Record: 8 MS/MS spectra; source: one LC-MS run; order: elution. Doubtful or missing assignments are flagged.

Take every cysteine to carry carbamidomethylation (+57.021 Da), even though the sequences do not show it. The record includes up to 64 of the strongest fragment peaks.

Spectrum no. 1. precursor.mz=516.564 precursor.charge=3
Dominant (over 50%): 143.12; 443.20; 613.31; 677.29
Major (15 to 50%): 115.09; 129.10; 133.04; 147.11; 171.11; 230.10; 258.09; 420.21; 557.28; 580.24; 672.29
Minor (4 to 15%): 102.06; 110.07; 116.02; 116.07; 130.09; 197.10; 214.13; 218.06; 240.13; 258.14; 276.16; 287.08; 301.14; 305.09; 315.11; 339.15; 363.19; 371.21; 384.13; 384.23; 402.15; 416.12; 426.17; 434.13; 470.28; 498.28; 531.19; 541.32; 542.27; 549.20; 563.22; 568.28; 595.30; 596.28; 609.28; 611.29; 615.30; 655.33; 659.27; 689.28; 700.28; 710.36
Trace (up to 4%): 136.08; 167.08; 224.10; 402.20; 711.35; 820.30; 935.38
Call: AVGRNDPCPCGSEK via the M+1 peak [0.99]
Modifications: only the fixed ones
Species: Pseudomonas aeruginosa
Interpreted peaks:
143.12  a2
443.20  GRND internal
677.29  y6
613.31  b6
129.10  y1-H2O
258.09  PC internal
230.10  PC-CO internal
580.24  y5
171.11  b2
420.21  y4
133.04  imm C(cam)
147.11  y1
130.09  y1-NH3
315.11  PCG internal
258.14  y2-H2O
531.19  PCGSE internal
402.15  PCGS internal
305.09  CGS internal
659.27  y6-H2O
384.23  b4
287.08  CGS-H2O internal
363.19  y3
339.15  y6++
710.36  b7
498.28  b5
218.06  CG internal
434.13  CGSE internal
596.28  b6-NH3
470.28  a5
563.22  y5-NH3
214.13  GR internal
276.16  y2
595.30  b6-H2O
102.06  imm E
820.30  y7-NH3
402.20  y4-H2O

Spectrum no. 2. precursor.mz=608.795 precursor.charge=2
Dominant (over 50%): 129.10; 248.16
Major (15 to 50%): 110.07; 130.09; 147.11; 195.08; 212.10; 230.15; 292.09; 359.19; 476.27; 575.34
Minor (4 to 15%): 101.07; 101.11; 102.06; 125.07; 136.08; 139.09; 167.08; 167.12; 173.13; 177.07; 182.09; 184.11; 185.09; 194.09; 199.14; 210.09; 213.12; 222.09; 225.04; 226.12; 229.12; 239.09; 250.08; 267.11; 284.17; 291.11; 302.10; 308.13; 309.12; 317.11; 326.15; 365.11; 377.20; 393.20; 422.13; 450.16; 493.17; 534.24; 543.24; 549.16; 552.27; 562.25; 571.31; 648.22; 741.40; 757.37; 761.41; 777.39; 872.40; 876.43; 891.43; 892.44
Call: NPEN[Deamidated]GEVVETK [0.70]; or NPENGEVVETK via the M+1 peak [0.20]
Species: Pseudomonas aeruginosa
Interpreted peaks, assuming the first:
129.10  y1-H2O
248.16  y2
195.08  b2-NH3
359.19  y3-H2O
212.10  b2
147.11  y1
476.27  y4
130.09  y1-NH3
575.34  y5
230.15  y2-H2O
184.11  a2
377.20  y3
229.12  EV internal
102.06  imm E
302.10  EN[Deamidated]G internal
761.41  y7
199.14  VV internal
876.43  y8
194.09  b2-H2O
101.11  imm K

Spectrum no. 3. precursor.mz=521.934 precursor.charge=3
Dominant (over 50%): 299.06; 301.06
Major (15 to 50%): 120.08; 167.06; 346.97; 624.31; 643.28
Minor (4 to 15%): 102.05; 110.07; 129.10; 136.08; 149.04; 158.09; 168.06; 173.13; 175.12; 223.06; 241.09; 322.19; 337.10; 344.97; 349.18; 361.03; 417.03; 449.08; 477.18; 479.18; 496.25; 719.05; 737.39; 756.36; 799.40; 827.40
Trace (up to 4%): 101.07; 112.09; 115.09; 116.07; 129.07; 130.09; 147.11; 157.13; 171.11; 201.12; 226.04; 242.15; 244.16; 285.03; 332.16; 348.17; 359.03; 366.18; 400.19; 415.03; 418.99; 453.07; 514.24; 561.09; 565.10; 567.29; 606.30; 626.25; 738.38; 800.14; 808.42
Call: ENRQDLAIGAFSSR [0.99]
Modifications: none
Species: Pseudomonas aeruginosa
Termini: one end was not made by the enzyme
Interpreted peaks:
624.31  y6
643.28  b5
120.08  imm F
827.40  b7
175.12  y1
496.25  y4
756.36  b6
737.39  y7
799.40  a7
102.05  a1
158.09  y1-NH3
349.18  y3
567.29  y5
112.09  imm R-NH3
514.24  NRQD internal
332.16  y3-NH3
808.42  y8
400.19  b3
626.25  b5-NH3
101.07  imm Q
606.30  y6-H2O
242.15  AIG internal

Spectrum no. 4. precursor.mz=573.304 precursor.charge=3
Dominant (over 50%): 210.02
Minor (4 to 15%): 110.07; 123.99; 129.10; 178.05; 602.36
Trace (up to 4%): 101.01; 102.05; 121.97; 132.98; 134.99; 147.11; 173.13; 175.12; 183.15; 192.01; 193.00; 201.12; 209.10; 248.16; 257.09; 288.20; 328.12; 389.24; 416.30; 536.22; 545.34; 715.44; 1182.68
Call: [Formyl]-NNAAHPIEQIGEKLR [0.75]; or none of these [0.25]
Interpreted peaks:
602.36  y5
110.07  imm H
175.12  y1
257.09  b2
102.05  imm E
416.30  y3
715.44  y6
328.12  b3
1182.68  y10
288.20  y2
536.22  b5
545.34  y4

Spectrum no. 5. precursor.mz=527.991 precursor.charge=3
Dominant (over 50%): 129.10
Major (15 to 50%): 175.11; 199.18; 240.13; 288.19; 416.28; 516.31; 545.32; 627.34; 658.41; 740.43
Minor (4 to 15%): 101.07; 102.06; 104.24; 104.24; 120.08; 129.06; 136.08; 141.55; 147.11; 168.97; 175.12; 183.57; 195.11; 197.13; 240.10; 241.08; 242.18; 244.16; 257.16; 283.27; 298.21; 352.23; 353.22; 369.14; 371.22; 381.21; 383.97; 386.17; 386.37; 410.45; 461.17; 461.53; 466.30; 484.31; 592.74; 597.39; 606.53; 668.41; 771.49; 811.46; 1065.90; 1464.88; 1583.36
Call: KLQEQLALLEK[Formyl]LK [0.55]; or KLQEQLALLEKLK[Formyl] [0.25]; or none of these [0.20]
Interpreted peaks, assuming the first:
129.10  y1-H2O
627.34  b5
545.32  y4
740.43  b6
416.28  y3
658.41  y5
101.07  imm Q
353.22  b3-NH3
102.06  imm E
771.49  y6
811.46  b7
242.18  b2
386.17  QEQ internal
147.11  y1
298.21  LAL internal
352.23  b3-H2O

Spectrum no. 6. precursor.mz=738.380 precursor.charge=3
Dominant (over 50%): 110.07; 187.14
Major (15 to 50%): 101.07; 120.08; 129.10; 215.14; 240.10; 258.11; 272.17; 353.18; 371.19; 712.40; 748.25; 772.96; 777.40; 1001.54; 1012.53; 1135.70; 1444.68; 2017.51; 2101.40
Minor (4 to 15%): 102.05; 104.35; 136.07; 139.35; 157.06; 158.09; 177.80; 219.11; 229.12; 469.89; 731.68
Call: [Formyl]-GATLAFAHGFSIHYNQVVPR [0.40]; or none of these [0.60]
Interpreted peaks:
187.14  TL-CO internal
110.07  imm H
240.10  b3-H2O
353.18  b4-H2O
215.14  TL internal
272.17  y2
258.11  b3
371.19  b4
1012.53  y8
712.40  y6
101.07  imm Q
120.08  imm F
777.40  y13++
158.09  y1-NH3
219.11  AF internal
157.06  b2
136.07  imm Y

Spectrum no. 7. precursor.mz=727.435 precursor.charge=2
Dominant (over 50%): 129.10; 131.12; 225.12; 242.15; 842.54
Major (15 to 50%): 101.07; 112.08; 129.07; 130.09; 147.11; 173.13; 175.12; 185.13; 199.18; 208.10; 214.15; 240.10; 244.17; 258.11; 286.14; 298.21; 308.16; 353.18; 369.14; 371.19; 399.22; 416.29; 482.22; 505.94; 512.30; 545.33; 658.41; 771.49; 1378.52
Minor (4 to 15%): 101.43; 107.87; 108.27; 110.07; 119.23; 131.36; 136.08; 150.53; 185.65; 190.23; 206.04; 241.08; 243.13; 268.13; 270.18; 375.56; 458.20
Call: LQEQLALLEK[Formyl]LK [0.90]
Modifications: formylation on K10
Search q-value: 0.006
Species: Pseudomonas aeruginosa
Interpreted peaks:
242.15  b2
225.12  b2-NH3
842.54  y7
129.10  y1-H2O
545.33  y4
658.41  y5
416.29  y3
399.22  LEK[Formyl] internal
371.19  b3
147.11  y1
214.15  a2
353.18  b3-H2O
771.49  y6
512.30  LLEK[Formyl] internal
101.07  imm Q
298.21  LAL internal
130.09  y1-NH3
482.22  b4-NH3

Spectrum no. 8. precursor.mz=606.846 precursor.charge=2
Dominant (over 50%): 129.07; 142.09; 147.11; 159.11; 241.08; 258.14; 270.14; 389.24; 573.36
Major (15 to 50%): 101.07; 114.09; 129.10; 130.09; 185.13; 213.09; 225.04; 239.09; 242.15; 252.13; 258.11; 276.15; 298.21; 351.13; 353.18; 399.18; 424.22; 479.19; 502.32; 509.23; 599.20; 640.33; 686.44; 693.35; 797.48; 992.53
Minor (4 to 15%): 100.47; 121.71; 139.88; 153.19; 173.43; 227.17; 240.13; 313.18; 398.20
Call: [Formyl]-LQEQLALLEK [0.90]
Modifications: formylation on the N-terminus
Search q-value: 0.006
Species: Pseudomonas aeruginosa
Interpreted peaks:
270.14  b2
389.24  y3
142.09  b1
258.14  y2-H2O
147.11  y1
573.36  y5
276.15  y2
129.10  y1-H2O
130.09  y1-NH3
101.07  imm Q
502.32  y4
242.15  a2
252.13  b2-H2O
114.09  a1
399.18  b3
640.33  b5
258.11  QE internal
298.21  LAL internal
509.23  b4-H2O
686.44  y6
797.48  y7-NH3
185.13  LA internal
693.35  b6-H2O
313.18  QLA internal
227.17  LL internal

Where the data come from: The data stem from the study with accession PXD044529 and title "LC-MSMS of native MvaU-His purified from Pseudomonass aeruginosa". The origin of the sample is Pseudomonas aeruginosa PAO1. Recorded for this sample: strain: MPAO1 mvaU-His; material: purified MvaU-His protein (gel band). Cleavage enzyme: trypsin. Mass spectrometer: Q Exactive.